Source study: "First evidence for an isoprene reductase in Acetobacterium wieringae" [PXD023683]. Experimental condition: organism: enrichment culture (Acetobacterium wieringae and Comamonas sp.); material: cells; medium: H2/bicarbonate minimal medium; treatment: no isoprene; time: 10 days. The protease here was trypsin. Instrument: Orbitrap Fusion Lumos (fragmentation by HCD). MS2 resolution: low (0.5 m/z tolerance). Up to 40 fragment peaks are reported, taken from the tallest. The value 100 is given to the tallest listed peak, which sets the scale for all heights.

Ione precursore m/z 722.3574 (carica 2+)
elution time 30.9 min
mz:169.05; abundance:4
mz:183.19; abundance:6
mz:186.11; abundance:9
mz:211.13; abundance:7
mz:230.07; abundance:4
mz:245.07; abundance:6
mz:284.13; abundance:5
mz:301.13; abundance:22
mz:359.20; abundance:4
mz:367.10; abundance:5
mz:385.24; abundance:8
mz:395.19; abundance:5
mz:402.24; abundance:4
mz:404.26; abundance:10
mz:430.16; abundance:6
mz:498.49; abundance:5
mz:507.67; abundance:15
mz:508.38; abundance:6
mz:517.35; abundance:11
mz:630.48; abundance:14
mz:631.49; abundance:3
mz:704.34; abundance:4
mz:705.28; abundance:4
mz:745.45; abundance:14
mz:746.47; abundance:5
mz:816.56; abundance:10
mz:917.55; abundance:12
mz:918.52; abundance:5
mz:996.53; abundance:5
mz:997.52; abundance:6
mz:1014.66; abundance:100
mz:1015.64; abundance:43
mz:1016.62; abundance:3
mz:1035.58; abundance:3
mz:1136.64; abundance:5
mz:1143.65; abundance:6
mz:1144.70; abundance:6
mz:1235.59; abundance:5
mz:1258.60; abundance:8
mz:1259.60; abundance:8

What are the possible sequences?
ANDEPTADLLTQR, secure, 99%

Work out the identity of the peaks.
1014.66: y9, 1015.64: y9 iso1, 301.13: b3, 507.67: y9^2, 630.48: y5, 745.45: y6, 917.55: y8, 517.35: y4, 404.26: y3, 816.56: y7, 186.11: b2, 1258.60: y11, 997.52: y9-NH3, 430.16: b4, 1143.65: y10, 918.52: y8 iso1, 284.13: b3-NH3, 746.47: y6 iso1, 996.53: y9-H2O, 402.24: a4, 169.05: b2-NH3, 631.49: y5 iso1

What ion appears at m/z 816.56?
The m/z 816.56 peak is y7, meaning the last 7 residues (ADLLTQR), charge 1+.

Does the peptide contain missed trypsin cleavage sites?
The peptide contains none.

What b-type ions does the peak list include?
b2, b3 and b4.

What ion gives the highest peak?
That peak, m/z 1014.66, is y9: the last 9 residues (PTADLLTQR), charge 1+.